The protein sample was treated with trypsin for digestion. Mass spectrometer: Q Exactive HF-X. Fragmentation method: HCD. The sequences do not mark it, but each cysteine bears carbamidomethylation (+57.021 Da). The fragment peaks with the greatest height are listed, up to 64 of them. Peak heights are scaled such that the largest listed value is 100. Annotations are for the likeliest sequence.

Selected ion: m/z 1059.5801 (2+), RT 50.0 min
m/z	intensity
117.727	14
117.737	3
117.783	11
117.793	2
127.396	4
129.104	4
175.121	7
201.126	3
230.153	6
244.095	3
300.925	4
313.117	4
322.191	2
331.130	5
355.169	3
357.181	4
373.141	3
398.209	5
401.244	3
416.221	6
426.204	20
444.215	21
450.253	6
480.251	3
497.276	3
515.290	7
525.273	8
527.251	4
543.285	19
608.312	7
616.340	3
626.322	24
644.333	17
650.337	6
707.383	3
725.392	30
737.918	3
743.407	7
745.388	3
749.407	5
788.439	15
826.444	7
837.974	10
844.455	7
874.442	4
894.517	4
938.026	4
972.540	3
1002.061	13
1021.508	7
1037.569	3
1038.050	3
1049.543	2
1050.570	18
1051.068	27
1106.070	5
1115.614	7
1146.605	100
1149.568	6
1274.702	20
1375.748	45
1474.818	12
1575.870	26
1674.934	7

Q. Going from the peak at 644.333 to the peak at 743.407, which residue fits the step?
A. Gap: 99.074 | Match: valine (V) | Residue mass: 99.068

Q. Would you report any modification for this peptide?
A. Yes, the peptide is modified: deamidation on N1.

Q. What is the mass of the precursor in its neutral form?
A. Applying (m/z − 1.00728) × 2 yields 2117.146 Da.

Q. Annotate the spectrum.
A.
mz,ion
175.121,y1 +R
322.191,y2 +F
450.253,y3 +Q
650.337,y5 +AE
749.407,y6 +V
1049.543,y9 +NSV
1146.605,y10 +P
1274.702,y11 +K
1375.748,y12 +T
1474.818,y13 +V
737.918,y13++
1575.870,y14 +T
788.439,y14++
1674.934,y15 +V
837.974,y15++
894.517,y16++ +L
938.026,y17++ +S
1002.061,y19++ +GA
244.095,b3 +N(deam)GA
331.130,b4 +S
444.215,b5 +L
543.285,b6 +V
644.333,b7 +T
743.407,b8 +V
844.455,b9 +T
972.540,b10 +K
313.117,b4-H2O
426.204,b5-H2O
525.273,b6-H2O
626.322,b7-H2O
725.392,b8-H2O
826.444,b9-H2O
416.221,a5
515.290,a6
616.340,a7
1050.570,p-H2O++
1051.068,p-NH3++
201.126,int. SL
230.153,int. TK
398.209,int. PNSV
401.244,int. SLVT
497.276,int. PNSVV

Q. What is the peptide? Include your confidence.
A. {"N(deam)GASLVTVTKPNSVVAEQFR": "99%"}

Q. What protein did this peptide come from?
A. Tyrosine-protein kinase CpsD (RAK27_08225, A0AAW9K4L9, Carnobacterium maltaromaticum), residues 17 to 36.

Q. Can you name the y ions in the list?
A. y1, y2, y3, y5, y6, y9, y10, y11, y12, y13, y14, y15, y16, y17 and y19.

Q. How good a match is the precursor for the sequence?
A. Referenced to the computed m/z of 1059.5631, the error is +16.0 ppm.

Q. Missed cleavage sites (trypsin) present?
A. None were missed.